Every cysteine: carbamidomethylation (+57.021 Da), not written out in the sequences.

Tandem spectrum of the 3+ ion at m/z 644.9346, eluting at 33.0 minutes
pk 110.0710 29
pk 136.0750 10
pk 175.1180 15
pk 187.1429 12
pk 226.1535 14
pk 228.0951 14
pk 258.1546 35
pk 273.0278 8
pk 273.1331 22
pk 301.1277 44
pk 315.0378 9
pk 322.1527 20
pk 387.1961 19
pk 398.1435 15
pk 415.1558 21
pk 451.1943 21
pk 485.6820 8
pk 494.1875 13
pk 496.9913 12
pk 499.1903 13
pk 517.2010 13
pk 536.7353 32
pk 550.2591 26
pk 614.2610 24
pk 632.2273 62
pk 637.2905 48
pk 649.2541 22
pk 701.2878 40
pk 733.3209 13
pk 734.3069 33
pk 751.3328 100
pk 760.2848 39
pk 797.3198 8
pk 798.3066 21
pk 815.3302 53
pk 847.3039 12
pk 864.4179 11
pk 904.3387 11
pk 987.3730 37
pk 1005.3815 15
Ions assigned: 751.3328 y(6)-CH4SO, 632.2273 b(5), 815.3302 y(6), 637.2905 y(5)-CH4SO, 301.1277 b(2), 701.2878 y(5), 760.2848 b(6), 987.3730 b(9)-H2O, 258.1546 y(2)-CH4SO, 110.0710 Imm-H, 550.2591 y(4)-CH4SO, 614.2610 y(4), 273.1331 a(2), 415.1558 b(7)-H2O(2+), 451.1943 y(3), 798.3066 y(6)-NH3, 322.1527 y(2), 387.1961 y(3)-CH4SO, 398.1435 b(3)-H2O, 1005.3815 b(9), 175.1180 y(1), 517.2010 b(4), 499.1903 b(4)-H2O, 494.1875 b(9)-H2O(2+), 904.3387 b(8), 864.4179 y(7)-CH4SO, 136.0750 Imm-Y, 797.3198 y(6)-H2O
Assignment: HYDTDQSGTINSYEM[Oxidation]R 0.99
Modifications: oxidation on M15 | Elemental formula: C79H117N23O32S | Theoretical neutral mass: 1931.7956 Da | Precursor mass error: -7.0 ppm | Explained intensity: 80% | Protein match: Calpain-3 (CAPN3, P20807) | Measured neutral mass: 1931.782 Da | Order not shown by the fragments: H1-Y2, D3-T4, S7-G8

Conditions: The sample was prepared from Homo sapiens. Peptides were produced with trypsin as the protease. The technique used to fragment the peptides was HCD.